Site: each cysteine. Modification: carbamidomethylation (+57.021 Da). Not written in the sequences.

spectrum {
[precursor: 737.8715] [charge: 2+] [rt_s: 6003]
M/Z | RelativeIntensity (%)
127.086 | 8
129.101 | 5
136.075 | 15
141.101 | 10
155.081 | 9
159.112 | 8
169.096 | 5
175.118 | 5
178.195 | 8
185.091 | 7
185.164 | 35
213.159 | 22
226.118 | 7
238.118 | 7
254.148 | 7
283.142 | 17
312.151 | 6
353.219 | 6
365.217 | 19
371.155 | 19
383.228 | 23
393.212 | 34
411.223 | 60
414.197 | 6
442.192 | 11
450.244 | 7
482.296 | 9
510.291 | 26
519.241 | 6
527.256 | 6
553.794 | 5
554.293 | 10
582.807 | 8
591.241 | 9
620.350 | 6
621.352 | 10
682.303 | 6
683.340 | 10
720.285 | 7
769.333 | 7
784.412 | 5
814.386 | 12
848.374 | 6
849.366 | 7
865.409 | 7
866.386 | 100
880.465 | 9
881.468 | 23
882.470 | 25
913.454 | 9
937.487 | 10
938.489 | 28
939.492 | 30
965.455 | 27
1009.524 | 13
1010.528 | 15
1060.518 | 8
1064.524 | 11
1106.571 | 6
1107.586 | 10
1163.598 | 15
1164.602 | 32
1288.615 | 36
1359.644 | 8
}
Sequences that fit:
  [Gln->pyro-Glu]-QLSVVVPSYNEEK - confident
PTMs: cyclisation to pyroglutamate on the N-terminus
Mass error: -4.5 ppm
Explained intensity: 47%
Bonds covered: 7 of 12
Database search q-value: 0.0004
From protein: Dolichyl-phosphate beta-glucosyltransferase (ALG5, Q9Y673)
Organism: Homo sapiens
Precursor neutral mass: 1473.728 Da
Residues the ladder does not order: Q1-S3, N10-K13
Fragment assignments: y4 (519.241) | y5 (682.303) | y6 (769.333) | y7 (866.386) | y8 (965.455) | y9 (1064.524) | y10 (1163.598) | b3 (312.151) | b4 (411.223) | b5 (510.291) | y1-H2O (129.101) | y7-H2O (848.374) | y7-NH3 (849.366) | b4-H2O (393.212) | b9-H2O (938.489) | a4 (383.228) | a5 (482.296) | internal PS (185.091) | internal PSYNE (591.241) | internal PSYNEE (720.285) | immonium Y (136.075) | b9-H2O isotope (939.492)
Probable co-eluting peptide: FYGPAGPYGIFAGR/2 at m/z 736.87, with y1 (175.118) | y4 (450.244) | y6 (620.350) | y8 (880.465) | y9 (937.487)

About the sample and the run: In terms of species, the sample is from Homo sapiens. Recorded for this sample: material: retinal pigment epithelium, organelle-enriched fraction; clinical group: no AMD (Minnesota Grading System stage 1). For digestion, trypsin was used. Data acquired on Orbitrap Fusion Lumos.